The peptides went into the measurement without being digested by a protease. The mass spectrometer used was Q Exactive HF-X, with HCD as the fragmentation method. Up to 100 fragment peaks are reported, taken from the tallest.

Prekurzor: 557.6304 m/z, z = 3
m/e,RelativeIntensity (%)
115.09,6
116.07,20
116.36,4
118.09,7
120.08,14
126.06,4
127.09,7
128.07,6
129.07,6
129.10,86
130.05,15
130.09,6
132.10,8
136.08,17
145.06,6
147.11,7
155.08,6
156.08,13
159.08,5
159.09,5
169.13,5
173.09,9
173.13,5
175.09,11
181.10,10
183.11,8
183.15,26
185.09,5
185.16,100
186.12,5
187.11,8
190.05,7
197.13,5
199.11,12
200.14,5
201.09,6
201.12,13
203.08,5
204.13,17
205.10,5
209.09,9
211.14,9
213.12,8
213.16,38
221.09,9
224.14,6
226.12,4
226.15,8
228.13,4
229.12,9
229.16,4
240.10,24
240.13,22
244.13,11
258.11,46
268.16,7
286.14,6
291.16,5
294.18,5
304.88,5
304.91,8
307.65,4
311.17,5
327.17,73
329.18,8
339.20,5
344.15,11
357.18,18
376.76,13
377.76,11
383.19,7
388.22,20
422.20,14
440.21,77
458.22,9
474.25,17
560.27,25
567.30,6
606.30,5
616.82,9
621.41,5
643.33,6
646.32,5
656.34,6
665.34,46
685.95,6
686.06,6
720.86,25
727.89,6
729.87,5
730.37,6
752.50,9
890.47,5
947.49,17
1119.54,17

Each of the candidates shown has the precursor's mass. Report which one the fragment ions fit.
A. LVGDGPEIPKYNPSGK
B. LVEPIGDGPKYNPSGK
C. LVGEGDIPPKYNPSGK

(B)
Matched b and y fragment ions: 7 for A, 13 for B and 7 for C.

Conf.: 99%
Labelled peaks:
147.11	y1 +K
204.13	y2 +G
291.16	y3 +S
388.22	y4 +P
890.47	y8
947.49	y9 +G
474.25	y9^2
1119.54	y11 +GD
560.27	y11^2
616.82	y12^2 +I
665.34	y13^2 +P
729.87	y14^2 +E
213.16	b2 +LV
129.10	y1-H2O
130.09	y1-NH3
186.12	y2-H2O
187.11	y2-NH3
656.34	y13-H2O^2
720.86	y14-H2O^2
185.16	a2
268.16	int PIG
286.14	int IGD
383.19	int PIGD
440.21	int PIGDG
136.08	imm. Y
730.37	y14^2 M+1